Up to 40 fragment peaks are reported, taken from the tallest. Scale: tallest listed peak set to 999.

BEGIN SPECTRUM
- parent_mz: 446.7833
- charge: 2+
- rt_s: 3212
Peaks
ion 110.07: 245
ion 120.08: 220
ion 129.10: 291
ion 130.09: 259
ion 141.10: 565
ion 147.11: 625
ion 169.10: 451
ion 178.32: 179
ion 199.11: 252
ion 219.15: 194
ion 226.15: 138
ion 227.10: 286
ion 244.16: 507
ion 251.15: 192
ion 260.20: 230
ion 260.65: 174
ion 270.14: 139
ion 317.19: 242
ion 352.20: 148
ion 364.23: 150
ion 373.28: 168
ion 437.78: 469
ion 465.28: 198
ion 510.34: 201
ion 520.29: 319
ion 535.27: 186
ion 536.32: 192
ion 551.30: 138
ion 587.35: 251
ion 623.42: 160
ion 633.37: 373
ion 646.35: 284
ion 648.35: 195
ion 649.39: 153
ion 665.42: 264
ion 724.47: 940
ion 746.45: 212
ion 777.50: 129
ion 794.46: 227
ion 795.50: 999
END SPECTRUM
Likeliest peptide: PATLHLIK
Reliability: high
PTMs: none
Elemental formula: C42H73N11O10
Mass error: -2.4 ppm
Explained intensity: 68%
Backbone bonds with an ion: 7 of 7
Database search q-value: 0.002
Peaks accounted for: 795.50 is y7, 724.47 is y6, 147.11 is y1, 141.10 is a2, 437.78 is prec-H2O 2+, 169.10 is b2, 633.37 is b6, 520.29 is b5, 129.10 is y1-H2O, 130.09 is y1-NH3, 110.07 is immonium H, 317.19 is b6 2+, 260.20 is y2, 746.45 is b7, 510.34 is y4, 465.28 is internal TLHL, 251.15 is internal LH, 260.65 is b5 2+, 373.28 is y3, 623.42 is y5, 364.23 is internal LHL, 352.20 is internal TLH, 270.14 is b3, 777.50 is y7-H2O

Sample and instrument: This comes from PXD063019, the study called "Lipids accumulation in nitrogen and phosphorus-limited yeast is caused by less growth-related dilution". Species listed for the study: Yarrowia lipolytica and Rhodotorula toruloides. Experimental condition: strain: IFO0880; material: cells; method: label-free data-dependent acquisition, Orbitrap Fusion Lumos. Peptides were produced with trypsin as the protease. The technique used to fragment the peptides was HCD.